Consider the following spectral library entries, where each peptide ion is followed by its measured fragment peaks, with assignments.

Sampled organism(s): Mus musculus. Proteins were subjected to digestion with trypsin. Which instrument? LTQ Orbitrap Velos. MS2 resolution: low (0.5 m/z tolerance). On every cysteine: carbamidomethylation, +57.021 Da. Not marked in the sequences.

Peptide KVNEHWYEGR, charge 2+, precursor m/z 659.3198
232.16	20	y2
341.26	13	?
343.34	9	?
361.32	10	y3
390.33	24	?
424.40	26	y6²⁺
519.60	27	?
524.27	42	y4
528.33	86	?
537.23	27	?
545.60	32	y8²⁺
546.24	29	?
595.49	63	y9²⁺
608.42	33	b5
623.65	37	?
628.40	30	?
632.09	39	?
632.91	49	?
710.38	83	y5
711.40	39	y5 iso1
782.36	9	?
794.55	11	b6
831.60	12	?
842.38	10	?
847.39	100	y6
848.45	41	y6 iso1
859.36	22	?
895.76	10	?
928.51	23	?
929.57	12	?
958.48	16	y7-H2O
976.48	24	y7
1038.64	11	?
1073.27	9	?
1086.50	32	b8
1087.53	17	b8 iso1
1090.49	41	y8
1091.49	24	y8 iso1
1189.53	20	y9
1190.48	9	y9 iso1
Match confidence: secure

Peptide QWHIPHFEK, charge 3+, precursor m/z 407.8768
129.13	7	y1-H2O
130.08	8	y1-NH3
147.04	7	y1
159.05	5	immonium W
170.06	5	?
175.04	4	?
186.00	3	?
201.07	4	?
207.14	5	?
235.14	12	?
242.16	5	?
248.87	5	?
270.29	9	?
280.57	13	y4²⁺
297.14	9	b2-H2O
301.17	16	?
325.64	13	?
329.30	93	y5²⁺
376.92	25	y6-H2O²⁺
377.90	51	?
378.95	21	?
381.01	17	?
434.19	33	b3-H2O
435.18	26	?
454.44	22	y7²⁺
474.18	15	b7²⁺
529.38	100	b8-H2O²⁺
530.23	30	?
538.42	60	b8²⁺
539.28	33	?
547.21	25	y8²⁺ or b4-H2O
548.21	27	?
586.45	19	?
646.76	4	?
657.28	27	y5
658.39	17	?
659.40	4	?
668.26	10	?
781.52	7	b6-H2O
782.51	4	b6-H2O iso1
Match confidence: secure

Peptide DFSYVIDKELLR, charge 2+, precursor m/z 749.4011
235.22	10	a2
263.16	13	b2
314.30	10	?
332.14	20	b3-H2O
446.95	11	?
493.27	11	y8²⁺
530.22	11	y4
548.05	11	?
574.76	17	?
601.29	43	?
610.56	20	?
612.28	22	b5
618.53	45	y10²⁺
658.46	70	y5
659.52	26	y5 iso1
691.98	78	y11²⁺
692.97	19	?
708.74	20	?
714.35	32	?
715.21	15	?
767.46	10	?
773.50	69	y6
774.60	30	y6 iso1
816.35	16	?
817.40	15	?
873.22	15	?
880.61	16	?
886.56	100	y7
887.61	48	y7 iso1
898.56	16	?
916.49	15	?
961.60	13	?
985.72	48	y8
986.68	33	y8 iso1
999.68	10	?
1009.25	10	?
1074.12	19	?
1148.78	15	y9
1149.80	11	y9 iso1
1235.74	14	y10
Match confidence: secure